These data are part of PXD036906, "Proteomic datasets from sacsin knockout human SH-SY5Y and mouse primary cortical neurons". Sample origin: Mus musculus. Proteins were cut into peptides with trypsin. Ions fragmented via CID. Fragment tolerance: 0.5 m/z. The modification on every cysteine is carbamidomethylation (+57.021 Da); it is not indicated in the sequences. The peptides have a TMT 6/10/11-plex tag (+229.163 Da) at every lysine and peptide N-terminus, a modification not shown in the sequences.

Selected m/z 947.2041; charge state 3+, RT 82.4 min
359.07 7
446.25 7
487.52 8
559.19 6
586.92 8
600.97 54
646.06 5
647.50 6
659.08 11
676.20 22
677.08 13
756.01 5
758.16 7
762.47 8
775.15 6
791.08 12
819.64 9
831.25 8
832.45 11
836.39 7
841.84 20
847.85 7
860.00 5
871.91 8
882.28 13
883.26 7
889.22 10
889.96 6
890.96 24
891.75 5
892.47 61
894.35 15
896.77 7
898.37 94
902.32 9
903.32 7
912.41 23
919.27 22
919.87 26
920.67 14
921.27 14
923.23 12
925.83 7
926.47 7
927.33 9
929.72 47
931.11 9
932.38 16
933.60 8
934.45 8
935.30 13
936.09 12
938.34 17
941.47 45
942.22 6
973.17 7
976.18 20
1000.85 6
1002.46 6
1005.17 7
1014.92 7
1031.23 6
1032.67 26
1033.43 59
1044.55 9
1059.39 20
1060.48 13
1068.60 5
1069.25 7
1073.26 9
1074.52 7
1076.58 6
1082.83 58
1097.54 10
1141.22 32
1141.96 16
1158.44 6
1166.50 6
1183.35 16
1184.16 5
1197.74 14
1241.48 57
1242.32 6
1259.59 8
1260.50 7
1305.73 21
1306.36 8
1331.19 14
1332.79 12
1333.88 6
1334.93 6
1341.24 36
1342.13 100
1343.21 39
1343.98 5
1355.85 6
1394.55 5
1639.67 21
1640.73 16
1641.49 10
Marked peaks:
ion	m/z
y6+	676.20
y7+	775.15
y8+	889.22
y9+	1002.46
y10+	1059.39
y11+	1158.44
y16+	1639.67
y17++	898.37
y20++	1005.17
y21++	1069.25
y22++	1097.54
y23++	1141.22
y24++	1197.74
y25++	1241.48
b1+	359.07
b2+	446.25
b3+	559.19
b4+	646.06
b6+	831.25
b7+	902.32
b8+	973.17
b9+	1044.55
b10++	600.97
b14++	791.08
b15++	841.84
b16++	890.96
b17++	919.87
b18++	976.18
b19++	1033.43
b20++	1082.83
b22++	1166.50
b25+++	892.47
b15-H2O++	832.45
parent-H2O+++	941.47
y10+ 13C	1060.48
y16+ 13C	1640.73
Suggested sequence: ESLSGQAAARPLVATVGLNVPASVRF, very high, 99%
PTMs: only the fixed ones
Bond coverage: 19 of 25
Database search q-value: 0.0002
Taxon: Mus musculus
Precursor neutral mass: 2838.590 Da
Specificity: one end was not made by the enzyme